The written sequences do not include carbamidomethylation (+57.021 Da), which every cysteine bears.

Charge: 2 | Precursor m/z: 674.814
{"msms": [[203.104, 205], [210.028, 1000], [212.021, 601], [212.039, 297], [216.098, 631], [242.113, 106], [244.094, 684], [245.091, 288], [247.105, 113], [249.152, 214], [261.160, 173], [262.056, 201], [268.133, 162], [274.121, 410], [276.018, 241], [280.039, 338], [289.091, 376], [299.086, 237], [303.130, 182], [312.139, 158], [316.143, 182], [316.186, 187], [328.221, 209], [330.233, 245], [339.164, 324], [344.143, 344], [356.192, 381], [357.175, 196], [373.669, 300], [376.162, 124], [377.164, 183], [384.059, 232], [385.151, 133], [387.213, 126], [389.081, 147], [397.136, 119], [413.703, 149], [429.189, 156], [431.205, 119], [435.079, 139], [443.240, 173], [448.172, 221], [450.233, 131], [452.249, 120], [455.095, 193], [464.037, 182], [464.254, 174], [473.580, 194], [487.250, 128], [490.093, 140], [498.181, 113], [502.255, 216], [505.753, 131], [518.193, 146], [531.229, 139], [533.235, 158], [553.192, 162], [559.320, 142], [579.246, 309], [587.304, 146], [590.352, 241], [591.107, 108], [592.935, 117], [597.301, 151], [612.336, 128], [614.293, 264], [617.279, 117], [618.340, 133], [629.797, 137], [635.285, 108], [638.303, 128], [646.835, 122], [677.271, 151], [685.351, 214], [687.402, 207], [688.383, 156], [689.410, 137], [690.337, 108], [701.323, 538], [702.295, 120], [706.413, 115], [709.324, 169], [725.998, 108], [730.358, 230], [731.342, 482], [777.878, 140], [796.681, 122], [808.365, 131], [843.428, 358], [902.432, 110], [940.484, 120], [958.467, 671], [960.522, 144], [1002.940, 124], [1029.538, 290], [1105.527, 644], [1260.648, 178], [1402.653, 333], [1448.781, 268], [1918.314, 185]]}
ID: NEFGSLSEYFR - 0.90
Protein: Mitochondrial inner membrane m-AAA protease component YTA10 (AFG3, P39925); Location: 102-112; Measured neutral mass: 1347.613 Da
Assigned peaks: b2 (244.094), y8 (958.467), y9 (1105.527), a2 (216.098), y5 (701.323), y4 (614.293), b5-NH3 (518.193)

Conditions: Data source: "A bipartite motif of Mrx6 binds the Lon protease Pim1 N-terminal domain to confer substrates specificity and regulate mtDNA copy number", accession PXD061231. organism=Saccharomyces cerevisiae. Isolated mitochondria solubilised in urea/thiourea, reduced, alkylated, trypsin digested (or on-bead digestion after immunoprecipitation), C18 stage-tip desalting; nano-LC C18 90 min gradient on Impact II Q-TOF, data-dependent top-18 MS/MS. Conditions of this sample: material: mitochondria. Digestion protease: trypsin. The instrument was impact II. Fragment m/z values are singly charged equivalents where a charge could be assigned, and as recorded otherwise.